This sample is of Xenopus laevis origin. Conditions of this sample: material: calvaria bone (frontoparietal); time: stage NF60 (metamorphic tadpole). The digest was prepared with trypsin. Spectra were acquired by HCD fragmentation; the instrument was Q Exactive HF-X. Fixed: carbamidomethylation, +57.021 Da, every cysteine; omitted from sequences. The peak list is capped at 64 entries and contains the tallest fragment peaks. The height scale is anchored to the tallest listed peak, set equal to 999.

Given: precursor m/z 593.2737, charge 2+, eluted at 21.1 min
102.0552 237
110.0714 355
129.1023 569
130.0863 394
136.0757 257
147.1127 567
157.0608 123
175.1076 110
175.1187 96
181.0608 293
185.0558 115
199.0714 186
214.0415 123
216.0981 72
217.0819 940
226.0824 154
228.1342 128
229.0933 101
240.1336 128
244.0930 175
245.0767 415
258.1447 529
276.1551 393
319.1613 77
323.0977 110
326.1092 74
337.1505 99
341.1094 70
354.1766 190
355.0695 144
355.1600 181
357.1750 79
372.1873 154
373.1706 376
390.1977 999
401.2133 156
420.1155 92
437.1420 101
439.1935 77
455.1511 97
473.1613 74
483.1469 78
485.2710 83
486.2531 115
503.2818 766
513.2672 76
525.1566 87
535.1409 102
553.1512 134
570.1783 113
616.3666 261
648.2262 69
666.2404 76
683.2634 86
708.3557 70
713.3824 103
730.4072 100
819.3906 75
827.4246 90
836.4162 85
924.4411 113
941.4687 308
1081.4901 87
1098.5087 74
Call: TTM(ox)QEFLGDK
Certainty: 0.75
Alternative assignments: SFDQDFAVEK 0.10; anything else 0.15
Different peptides fit this precursor.
Assignments, assuming the first: 129.1023 y(1)-H2O | 147.1127 y(1) | 130.0863 y(1)-NH3 | 102.0552 immonium E | 175.1076 a(2) | 836.4162 y(7) | 319.1613 y(3) | 819.3906 y(7)-NH3 | 708.3557 y(6)